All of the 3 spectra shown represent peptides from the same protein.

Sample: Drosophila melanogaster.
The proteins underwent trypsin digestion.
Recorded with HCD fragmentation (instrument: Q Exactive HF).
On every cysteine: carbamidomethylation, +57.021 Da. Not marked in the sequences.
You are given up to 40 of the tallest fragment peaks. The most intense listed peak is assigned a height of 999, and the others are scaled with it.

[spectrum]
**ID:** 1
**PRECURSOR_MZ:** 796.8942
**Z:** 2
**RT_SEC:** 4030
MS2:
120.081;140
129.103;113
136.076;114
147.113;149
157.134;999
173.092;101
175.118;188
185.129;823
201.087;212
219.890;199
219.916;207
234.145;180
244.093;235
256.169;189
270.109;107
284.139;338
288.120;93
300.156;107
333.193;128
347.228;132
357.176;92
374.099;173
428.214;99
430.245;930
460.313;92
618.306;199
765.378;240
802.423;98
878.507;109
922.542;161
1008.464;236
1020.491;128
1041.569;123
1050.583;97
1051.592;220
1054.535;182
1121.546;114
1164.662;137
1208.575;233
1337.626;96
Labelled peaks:
y1 +K 147.113
y2 +W 333.193
y3 +P 430.245
y5 +GM 618.306
y6 +F 765.378
y8 +NE 1008.464
y9 +L 1121.546
y10 +S 1208.575
y11 +E 1337.626
b2 +AL 185.129
b3 +A 256.169
y1-H2O 129.103
a2 157.134
internal AE-CO 173.092
internal AE 201.087
internal NE 244.093
internal AES-H2O 270.109
internal PW 284.139
internal AES 288.120
internal LNE 357.176
immonium F 120.081
Potential peptides:
- ALAESLNEFGMPWK [firm, 99%]
Probable second peptide in the scan: ALDQLEAQVYILSK [z=2] - y2 234.145, b3 300.156, y3 347.228, b4 428.214, y4 460.313, y9 1050.583

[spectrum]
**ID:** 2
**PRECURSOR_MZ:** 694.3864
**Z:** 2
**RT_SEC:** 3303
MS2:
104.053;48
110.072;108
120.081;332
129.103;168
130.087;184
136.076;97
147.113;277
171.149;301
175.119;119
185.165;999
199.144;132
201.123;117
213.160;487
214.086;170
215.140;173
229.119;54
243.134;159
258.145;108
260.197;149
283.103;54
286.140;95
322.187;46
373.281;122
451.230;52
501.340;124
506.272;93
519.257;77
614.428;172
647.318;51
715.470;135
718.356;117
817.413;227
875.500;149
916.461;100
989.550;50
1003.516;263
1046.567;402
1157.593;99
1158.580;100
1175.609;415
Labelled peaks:
y1 +K 147.113
y2 +L 260.197
y3 +L 373.281
y4 +Q 501.340
y5 +L 614.428
y6 +T 715.470
y7 +C 875.500
y8 +N 989.550
y9 +G 1046.567
y10 +E 1175.609
b2 +VL 213.160
y1-H2O 129.103
y1-NH3 130.087
y10-H2O 1157.593
y10-NH3 1158.580
a2 185.165
internal TL 215.140
internal LE 243.134
Potential peptides:
- VLEGNCTLQLLK [firm, 99%]

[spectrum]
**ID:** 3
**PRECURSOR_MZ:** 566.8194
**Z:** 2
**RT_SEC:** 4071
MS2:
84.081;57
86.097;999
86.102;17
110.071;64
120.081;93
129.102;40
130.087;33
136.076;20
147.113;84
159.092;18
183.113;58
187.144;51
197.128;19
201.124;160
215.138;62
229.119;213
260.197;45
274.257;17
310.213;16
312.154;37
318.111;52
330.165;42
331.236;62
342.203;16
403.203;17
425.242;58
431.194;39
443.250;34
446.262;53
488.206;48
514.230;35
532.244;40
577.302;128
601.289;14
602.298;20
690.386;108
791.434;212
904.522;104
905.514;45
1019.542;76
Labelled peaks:
y1 +K 147.113
y2 +L 260.197
y3 +A 331.236
y4 +D 446.262
y5 +M 577.302
y6 +I 690.386
y7 +T 791.434
y8 +I 904.522
y9 +D 1019.542
b2 +ID 229.119
b3 +I 342.203
b4 +T 443.250
y1-H2O 129.102
y1-NH3 130.087
b4-H2O 425.242
a2 201.124
internal IT-CO 187.144
internal IT-H2O 197.128
internal IT 215.138
internal DIT-H2O 312.154
internal MDA 318.111
internal DIT 330.165
internal IMDA 431.194
immonium K-NH3 84.081
immonium L/I 86.097
Potential peptides:
- IDITIMDALK [firm, 99%]

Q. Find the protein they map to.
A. threonine--tRNA ligase (ThrRS, Q8MRL7).

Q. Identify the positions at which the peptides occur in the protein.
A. VLEGNCTLQLLK (158-169), ALAESLNEFGMPWK (544-557), IDITIMDALK (570-579).

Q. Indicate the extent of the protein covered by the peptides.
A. The peptides cover 36 of the 747 residues, i.e. 5%.